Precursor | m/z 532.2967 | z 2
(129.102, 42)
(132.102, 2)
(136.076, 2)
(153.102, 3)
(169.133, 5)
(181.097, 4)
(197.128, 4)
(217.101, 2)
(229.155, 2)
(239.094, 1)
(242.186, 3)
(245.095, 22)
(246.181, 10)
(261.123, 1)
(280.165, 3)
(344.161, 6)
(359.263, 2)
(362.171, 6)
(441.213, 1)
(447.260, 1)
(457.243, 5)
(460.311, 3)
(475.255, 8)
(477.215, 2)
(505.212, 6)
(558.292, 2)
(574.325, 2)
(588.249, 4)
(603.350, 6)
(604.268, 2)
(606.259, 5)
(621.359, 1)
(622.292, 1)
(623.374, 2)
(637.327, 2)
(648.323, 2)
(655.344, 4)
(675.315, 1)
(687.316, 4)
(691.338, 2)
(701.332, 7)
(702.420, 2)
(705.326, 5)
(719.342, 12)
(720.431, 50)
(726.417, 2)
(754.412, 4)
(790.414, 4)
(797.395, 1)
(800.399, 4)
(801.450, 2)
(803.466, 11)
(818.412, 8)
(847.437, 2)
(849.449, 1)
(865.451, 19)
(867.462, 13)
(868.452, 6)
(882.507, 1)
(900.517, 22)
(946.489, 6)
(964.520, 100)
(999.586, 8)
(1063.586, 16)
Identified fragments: Y immonium = 136.076, a2 = 169.133, b2 = 197.128, internal PM(+15.99)-CO = 217.101, y2-NH3 = 229.155, internal LK = 242.186, internal PM(+15.99) = 245.095, y2 = 246.181, internal PY = 261.123, b3-CH4SO = 280.165, b3 = 344.161, y3 = 359.263, internal PYT = 362.171, b4 = 441.213, y4 = 460.311, internal PYTL = 475.255, internal PM(+15.99)PY = 505.212, internal PYTLK = 603.350, b5 = 604.268, internal PM(+15.99)PYT = 606.259, y5 = 623.374, b6-H2O = 687.316, y6-H2O = 702.420, b6 = 705.326, internal PM(+15.99)PYTL = 719.342, y6 = 720.431, b7-CH4SO = 754.412, a7 = 790.414, b7-H2O = 800.399, y7-CH4SO = 803.466, b7 = 818.412, y7-H2O = 849.449, y7 = 867.462, b8-CH4SO = 882.507, y8-CH4SO = 900.517, b8 = 946.489, y8 = 964.520, parent = 1063.586
Likeliest peptide: VPM(+15.99)PYTLKV
Probability: 99%
Molecular formula: C50H82N10O13S
Calculated mass: 1062.5784 Da
Intensity explained: 74%
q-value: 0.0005
Neutral mass: 1062.579 Da
Order not shown by the fragments: none

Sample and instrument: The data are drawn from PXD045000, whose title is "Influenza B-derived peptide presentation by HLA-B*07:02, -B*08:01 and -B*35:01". organism=Homo sapiens. The peptides under study were measured in the absence of a protease digestion step. Measurements were performed with Q Exactive as the instrument.